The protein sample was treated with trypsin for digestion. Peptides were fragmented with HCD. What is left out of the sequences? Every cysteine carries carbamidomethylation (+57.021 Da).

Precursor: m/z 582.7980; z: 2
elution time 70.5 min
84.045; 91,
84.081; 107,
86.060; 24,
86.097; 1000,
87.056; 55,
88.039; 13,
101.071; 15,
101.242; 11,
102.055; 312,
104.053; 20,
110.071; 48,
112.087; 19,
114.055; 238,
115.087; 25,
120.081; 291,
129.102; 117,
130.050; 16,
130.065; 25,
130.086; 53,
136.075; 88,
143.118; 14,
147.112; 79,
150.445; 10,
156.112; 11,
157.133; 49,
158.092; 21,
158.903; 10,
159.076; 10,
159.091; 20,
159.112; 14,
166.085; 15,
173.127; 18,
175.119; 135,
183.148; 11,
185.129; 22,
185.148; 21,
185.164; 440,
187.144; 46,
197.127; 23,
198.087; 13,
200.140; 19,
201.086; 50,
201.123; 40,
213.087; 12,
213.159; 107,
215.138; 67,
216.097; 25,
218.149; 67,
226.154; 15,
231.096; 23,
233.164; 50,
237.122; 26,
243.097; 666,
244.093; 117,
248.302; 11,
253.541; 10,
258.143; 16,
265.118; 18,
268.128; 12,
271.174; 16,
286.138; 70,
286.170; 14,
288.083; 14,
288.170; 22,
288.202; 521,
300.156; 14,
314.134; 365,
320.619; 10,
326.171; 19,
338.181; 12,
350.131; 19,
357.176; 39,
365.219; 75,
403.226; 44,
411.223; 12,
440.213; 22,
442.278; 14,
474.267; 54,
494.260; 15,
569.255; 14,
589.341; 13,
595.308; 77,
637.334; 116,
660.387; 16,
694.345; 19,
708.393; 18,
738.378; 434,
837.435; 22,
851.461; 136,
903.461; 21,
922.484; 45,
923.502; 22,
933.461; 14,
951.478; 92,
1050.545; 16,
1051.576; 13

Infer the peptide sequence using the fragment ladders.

Since the precursor at m/z 582.7980 has charge 2+, its neutral mass is 1163.581 Da.

y series, reading in from the C-terminus, initial value water plus a proton (19.018):
y1 175.119: +156.101 = R
y2 288.202: +113.083 = L/I
y3 403.226: +115.024 = D
y4 474.267: +71.041 = A
y5 637.334: +163.067 = Y
y6 738.378: +101.044 = T
y7 851.461: +113.083 = L/I
Delta (MH+ - last y): 313.13 = residues left unassigned

b ions: N-terminus first, starting mass one proton (1.007):
b1 114.055: +113.048 = A with the terminal +42.01
b2 243.097: +129.042 = E
b3 314.134: +71.037 = A

Calculated mass 1163.582 Da; matched peptide (ac)-AEAITYADLR. The ladders do not distinguish L from I.

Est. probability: 99%
Identified fragments: imm. E-H2O at 84.045; a1 at 86.060; imm. L/I at 86.097; imm. D at 88.039; imm. E at 102.055; imm. R-NH3 at 112.087; b1 at 114.055; imm. Y at 136.075; internal AI-CO at 157.133; y1-NH3 at 158.092; y1 at 175.119; internal AI at 185.129; internal IT-CO at 187.144; internal IT-H2O at 197.127; internal EA at 201.086; internal IT at 215.138; internal TY-CO at 237.122; b2 at 243.097; internal TY at 265.118; y2-NH3 at 271.174; a3 at 286.138; y2 at 288.202; internal ADL at 300.156; b3 at 314.134; internal YAD at 350.131; y3 at 403.226; y4 at 474.267; y5 at 637.334; y6 at 738.378; y7 at 851.461